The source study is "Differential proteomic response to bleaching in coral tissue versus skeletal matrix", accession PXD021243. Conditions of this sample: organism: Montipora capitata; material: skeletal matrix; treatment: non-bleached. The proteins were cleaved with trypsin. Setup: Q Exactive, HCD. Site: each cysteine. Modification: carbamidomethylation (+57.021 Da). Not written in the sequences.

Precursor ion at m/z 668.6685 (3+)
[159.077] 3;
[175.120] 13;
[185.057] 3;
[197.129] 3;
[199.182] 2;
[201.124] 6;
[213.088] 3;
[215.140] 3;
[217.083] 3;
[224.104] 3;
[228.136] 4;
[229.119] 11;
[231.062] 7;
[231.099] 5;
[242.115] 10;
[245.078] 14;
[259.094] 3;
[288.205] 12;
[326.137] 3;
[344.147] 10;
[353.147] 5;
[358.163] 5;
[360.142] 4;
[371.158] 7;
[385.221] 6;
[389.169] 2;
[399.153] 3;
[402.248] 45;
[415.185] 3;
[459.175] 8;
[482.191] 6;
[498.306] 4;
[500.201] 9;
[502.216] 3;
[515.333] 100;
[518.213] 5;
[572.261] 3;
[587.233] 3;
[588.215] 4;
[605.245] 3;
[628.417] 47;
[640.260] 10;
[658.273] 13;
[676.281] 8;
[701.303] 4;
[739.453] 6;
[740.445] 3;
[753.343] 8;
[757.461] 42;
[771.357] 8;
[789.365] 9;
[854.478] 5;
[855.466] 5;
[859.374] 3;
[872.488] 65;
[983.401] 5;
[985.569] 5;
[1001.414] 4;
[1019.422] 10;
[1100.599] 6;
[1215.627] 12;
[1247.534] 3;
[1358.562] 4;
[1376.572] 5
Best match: GTTEESAIDDLDEILNIR
Probability correct: 99%
Molecular formula: C83H138N22O35
Calculated monoisotopic mass: 2002.9695 Da
Precursor error: +7.1 ppm
Share of listed intensity explained: 89%
Neutral mass: 2002.984 Da
Peptide ends: one end was not made by the enzyme
Residues whose order the peaks leave open: G1-T2, T3-E4
Assignments: 175.12 y1, 288.21 y2, 402.25 y3, 515.33 y4, 628.42 y5, 757.46 y6, 872.49 y7, 985.57 y8, 1100.60 y9, 1215.63 y10, 159.08 b2, 389.17 b4, 518.21 b5, 605.25 b6, 676.28 b7, 789.37 b8, 1019.42 b10, 1247.53 b12, 1376.57 b13, 385.22 y3-NH3, 498.31 y4-NH3, 739.45 y6-H2O, 854.48 y7-H2O, 855.47 y7-NH3, 242.12 b3-H2O, 371.16 b4-H2O, 500.20 b5-H2O, 587.23 b6-H2O, 658.27 b7-H2O, 771.36 b8-H2O, 1001.41 b10-H2O, 1358.56 b13-H2O, 201.12 ID-CO internal, 213.09 TE-H2O internal, 217.08 ES internal, 228.14 LN internal, 229.12 ID internal, 231.06 DD internal, 231.10 TE internal, 245.08 DE internal, 259.09 EE internal, 344.15 IDD internal, 358.16 LDE internal, 360.14 TEE internal, 415.19 AIDD internal, 459.18 DDLD internal